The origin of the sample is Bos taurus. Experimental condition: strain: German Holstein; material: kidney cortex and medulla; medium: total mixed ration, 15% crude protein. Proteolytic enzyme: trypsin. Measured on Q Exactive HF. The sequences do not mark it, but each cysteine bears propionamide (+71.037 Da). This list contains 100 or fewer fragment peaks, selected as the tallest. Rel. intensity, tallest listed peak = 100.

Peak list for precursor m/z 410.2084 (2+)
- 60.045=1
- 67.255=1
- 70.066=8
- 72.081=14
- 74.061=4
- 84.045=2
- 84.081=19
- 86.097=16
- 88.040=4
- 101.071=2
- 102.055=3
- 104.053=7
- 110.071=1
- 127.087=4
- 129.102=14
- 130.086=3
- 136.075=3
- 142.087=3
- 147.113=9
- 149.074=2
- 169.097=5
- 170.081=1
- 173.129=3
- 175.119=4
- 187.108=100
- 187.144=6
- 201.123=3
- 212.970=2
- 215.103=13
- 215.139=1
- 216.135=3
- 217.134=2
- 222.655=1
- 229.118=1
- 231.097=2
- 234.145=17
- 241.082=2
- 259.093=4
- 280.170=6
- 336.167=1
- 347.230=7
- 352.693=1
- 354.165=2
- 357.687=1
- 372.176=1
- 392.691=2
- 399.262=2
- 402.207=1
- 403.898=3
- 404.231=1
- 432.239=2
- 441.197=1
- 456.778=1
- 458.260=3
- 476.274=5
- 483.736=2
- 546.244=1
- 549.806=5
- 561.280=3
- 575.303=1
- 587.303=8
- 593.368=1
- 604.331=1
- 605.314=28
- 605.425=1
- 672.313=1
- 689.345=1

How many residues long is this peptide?
7 residues long.

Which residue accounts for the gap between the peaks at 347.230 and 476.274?
The peaks are 129.044 apart, matching glutamate (E) with residue mass 129.043.

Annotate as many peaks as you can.
60.05 -> imm S | 72.08 -> imm V | 84.05 -> imm E-H2O | 84.08 -> imm K-NH3 | 86.10 -> imm L/I | 88.04 -> a1 | 102.06 -> imm E | 129.10 -> y1-H2O | 130.09 -> y1-NH3 | 147.11 -> y1 | 173.13 -> int LS-CO | 187.11 -> a2 | 201.12 -> int LS | 215.10 -> b2 | 216.14 -> y2-H2O | 229.12 -> int VE | 231.10 -> int EE-CO | 234.15 -> y2 | 241.08 -> int EE-H2O | 259.09 -> int EE | 347.23 -> y3 | 352.69 -> y6 2+ | 354.17 -> int EEL-H2O | 372.18 -> int EEL | 458.26 -> y4-H2O | 476.27 -> y4 | 587.30 -> y5-H2O | 605.31 -> y5

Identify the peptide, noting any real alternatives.
#1 DVEELSK	99%

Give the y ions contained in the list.
y1, y2, y3, y4, y5 and y6.